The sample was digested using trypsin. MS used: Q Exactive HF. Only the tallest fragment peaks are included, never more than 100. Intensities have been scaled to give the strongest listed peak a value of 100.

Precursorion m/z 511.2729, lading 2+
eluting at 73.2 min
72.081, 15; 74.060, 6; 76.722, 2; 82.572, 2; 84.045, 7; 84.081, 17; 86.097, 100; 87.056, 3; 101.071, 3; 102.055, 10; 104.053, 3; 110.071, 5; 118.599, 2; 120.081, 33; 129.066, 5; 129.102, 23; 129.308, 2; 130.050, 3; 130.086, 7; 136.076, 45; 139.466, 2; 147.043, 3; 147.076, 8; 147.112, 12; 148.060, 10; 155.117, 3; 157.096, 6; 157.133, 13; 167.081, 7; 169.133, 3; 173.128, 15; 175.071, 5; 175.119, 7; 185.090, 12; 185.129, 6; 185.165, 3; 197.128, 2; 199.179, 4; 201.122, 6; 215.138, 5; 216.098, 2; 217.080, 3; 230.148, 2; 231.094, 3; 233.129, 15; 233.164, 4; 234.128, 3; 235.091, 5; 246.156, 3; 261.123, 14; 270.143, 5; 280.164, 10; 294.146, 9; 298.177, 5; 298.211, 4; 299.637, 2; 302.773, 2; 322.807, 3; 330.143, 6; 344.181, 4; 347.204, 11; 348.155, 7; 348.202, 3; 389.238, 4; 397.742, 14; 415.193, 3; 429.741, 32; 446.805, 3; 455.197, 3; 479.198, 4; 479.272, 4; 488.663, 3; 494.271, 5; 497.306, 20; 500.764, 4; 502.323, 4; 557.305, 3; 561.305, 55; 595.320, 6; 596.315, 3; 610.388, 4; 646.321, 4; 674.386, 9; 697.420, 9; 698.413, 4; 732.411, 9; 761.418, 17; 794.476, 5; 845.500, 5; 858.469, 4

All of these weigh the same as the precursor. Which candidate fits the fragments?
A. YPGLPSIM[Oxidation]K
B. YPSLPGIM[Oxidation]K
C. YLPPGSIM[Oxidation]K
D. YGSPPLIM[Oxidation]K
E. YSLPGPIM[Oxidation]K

The answer is B, YPSLPGIM[Oxidation]K. For the b and y ions, the match counts are 7 for A, 9 for B, 5 for C, 4 for D and 5 for E.

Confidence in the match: 99%
Annotation:
imm K-NH3 84.081
imm L/I 86.097
imm M 104.053
y1-H2O 129.102
y1-NH3 130.086
imm Y 136.076
y1 147.112
int. PS-CO 157.096
int. PS-H2O 167.081
int. SL-CO 173.128
int. PS 185.090
int. SL 201.122
y2-CH4SO 230.148
a2 233.129
b2 261.123
int. PSL-H2O 280.164
y2 294.146
int. PSL 298.177
b3-H2O 330.143
b3 348.155
y8-CH4SO²⁺ 397.742
y8²⁺ 429.741
prec-CH4SO²⁺ 479.272
y5-CH4SO 497.306
y5 561.305
y6-CH4SO 610.388
y6 674.386
y7-CH4SO 697.420
y7 761.418
y8-CH4SO 794.476
y8 858.469